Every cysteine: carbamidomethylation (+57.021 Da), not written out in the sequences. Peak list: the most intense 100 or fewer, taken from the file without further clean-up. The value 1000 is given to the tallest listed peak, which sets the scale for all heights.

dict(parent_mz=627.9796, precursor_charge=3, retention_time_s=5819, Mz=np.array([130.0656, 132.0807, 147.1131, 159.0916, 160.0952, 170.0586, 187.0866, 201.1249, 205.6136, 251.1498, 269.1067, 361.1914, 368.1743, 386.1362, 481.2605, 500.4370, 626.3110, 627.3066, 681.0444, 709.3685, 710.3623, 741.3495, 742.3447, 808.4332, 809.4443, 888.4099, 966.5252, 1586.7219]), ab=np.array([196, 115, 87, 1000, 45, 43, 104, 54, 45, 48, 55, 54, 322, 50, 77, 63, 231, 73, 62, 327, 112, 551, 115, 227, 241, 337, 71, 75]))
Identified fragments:
147.1131: y1
626.3110: y6
741.3495: y7
888.4099: y8
368.1743: b3
481.2605: b4
709.3685: b6
808.4332: b7
251.1498: int(HI)
269.1067: int(MH)
159.0916: imm(W)
160.0952: imm(W) M+1
Proposed peptides:
- VMHILDVWFDSGSTFK	0.99
Chemical formula: C88H128N20O24S; Theoretical neutral mass: 1880.9131 Da; Mass error: +2.1 ppm; Intensity explained: 69%; Bonds covered: 8 of 15; Protein: Isoleucine--tRNA ligase (ileS, Q9ZJJ1); Protein positions: 534-549; Precursor neutral mass: 1880.917 Da

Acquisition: Recorded for this sample: organism: Helicobacter pylori. Proteins were cut into peptides with trypsin.